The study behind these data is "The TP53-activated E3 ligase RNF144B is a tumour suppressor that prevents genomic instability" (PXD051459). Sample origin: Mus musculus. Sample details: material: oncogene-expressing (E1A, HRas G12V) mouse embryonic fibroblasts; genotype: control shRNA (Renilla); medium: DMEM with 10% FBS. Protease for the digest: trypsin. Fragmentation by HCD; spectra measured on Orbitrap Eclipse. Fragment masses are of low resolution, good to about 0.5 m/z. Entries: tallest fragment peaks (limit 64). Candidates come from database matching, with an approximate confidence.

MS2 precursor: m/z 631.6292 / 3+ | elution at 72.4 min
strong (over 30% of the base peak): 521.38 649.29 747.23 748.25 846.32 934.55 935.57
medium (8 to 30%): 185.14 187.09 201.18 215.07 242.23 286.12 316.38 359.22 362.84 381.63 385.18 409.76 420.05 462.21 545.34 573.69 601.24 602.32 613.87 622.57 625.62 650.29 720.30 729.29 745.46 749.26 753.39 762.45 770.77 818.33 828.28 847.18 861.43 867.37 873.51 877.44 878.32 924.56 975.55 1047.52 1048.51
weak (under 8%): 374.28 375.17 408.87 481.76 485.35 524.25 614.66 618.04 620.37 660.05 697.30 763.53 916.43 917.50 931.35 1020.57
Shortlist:
  SPAESC[+57.0215]DVLGDIQTC[+57.0215]IK - 0.99
Mods: carbamidomethylation on C6 and carbamidomethylation on C15 | Calculated mass: 1891.8656 Da | Matched intensity: 62% | Protein: Myb-binding protein 1A (Mybbp1a, Q7TPV4) | Residues: 607-623 | Species: Mus musculus | Order not fixed by the main ion series: S1-P2, A3-E4, S5-D7, T14-K17
Identified fragments:
185.14 b2+
374.28 b7++
385.18 b4+
521.38 y4+
524.25 y9++
573.69 y10++
613.87 b12-H2O++
625.62 parent-H2O+++
649.29 y5+
650.29 y5+ M+1
729.29 b7-H2O+
747.23 b7+
748.25 b7+ M+1
762.45 y6+
763.53 y6+ M+1
828.28 b8-H2O+
846.32 b8+
847.18 b8+ M+1
877.44 y7+
878.32 y7+ M+1
916.43 y8-H2O+
917.50 y8-NH3+
934.55 y8+
935.57 y8+ M+1
1047.52 y9+
1048.51 y9+ M+1